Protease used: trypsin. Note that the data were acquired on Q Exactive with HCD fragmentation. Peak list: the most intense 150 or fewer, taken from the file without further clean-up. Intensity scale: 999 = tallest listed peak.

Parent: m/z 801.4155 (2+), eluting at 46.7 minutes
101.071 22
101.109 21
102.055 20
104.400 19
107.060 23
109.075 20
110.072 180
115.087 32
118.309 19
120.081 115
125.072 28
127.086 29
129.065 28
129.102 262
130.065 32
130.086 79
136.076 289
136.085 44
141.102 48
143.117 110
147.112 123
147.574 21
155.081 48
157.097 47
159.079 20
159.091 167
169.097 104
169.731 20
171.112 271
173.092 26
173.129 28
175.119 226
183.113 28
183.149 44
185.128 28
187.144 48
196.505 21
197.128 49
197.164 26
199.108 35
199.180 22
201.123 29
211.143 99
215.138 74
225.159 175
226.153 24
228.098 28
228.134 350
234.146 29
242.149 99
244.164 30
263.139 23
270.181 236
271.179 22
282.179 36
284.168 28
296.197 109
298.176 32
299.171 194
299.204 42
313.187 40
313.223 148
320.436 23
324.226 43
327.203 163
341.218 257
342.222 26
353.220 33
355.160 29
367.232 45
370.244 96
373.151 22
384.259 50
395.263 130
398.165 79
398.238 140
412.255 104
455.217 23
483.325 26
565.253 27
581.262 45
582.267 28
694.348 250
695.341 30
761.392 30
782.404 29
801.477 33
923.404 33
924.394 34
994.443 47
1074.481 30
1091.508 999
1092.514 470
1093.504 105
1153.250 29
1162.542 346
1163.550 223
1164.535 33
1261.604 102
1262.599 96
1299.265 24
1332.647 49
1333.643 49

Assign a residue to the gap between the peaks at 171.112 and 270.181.
That is a gap of 99.069, so it matches valine (V) (residue mass 99.068).

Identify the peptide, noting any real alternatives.
IGVAVAPANDIYNER
Est. probability: 99%

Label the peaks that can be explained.
imm. E at 102.06, imm. Y at 136.08, a2 at 143.12, b2 at 171.11, y1 at 175.12, internal GVA at 228.13, internal AVA at 242.15, b3 at 270.18, a4 at 313.22, internal GVAV at 327.20, b4 at 341.22, b4 iso1 at 342.22, internal PAND at 398.17, y4 at 581.26, y4 iso1 at 582.27, y5 at 694.35, y7 at 923.40, y8 at 994.44, y9-NH3 at 1074.48, y9 at 1091.51, y9 iso1 at 1092.51, y10 at 1162.54, y10 iso1 at 1163.55, y11 at 1261.60, y11 iso1 at 1262.60, y12 at 1332.65, y12 iso1 at 1333.64

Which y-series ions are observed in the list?
y1, y4, y5, y7, y8, y9, y10, y11 and y12.

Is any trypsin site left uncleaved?
The peptide contains none.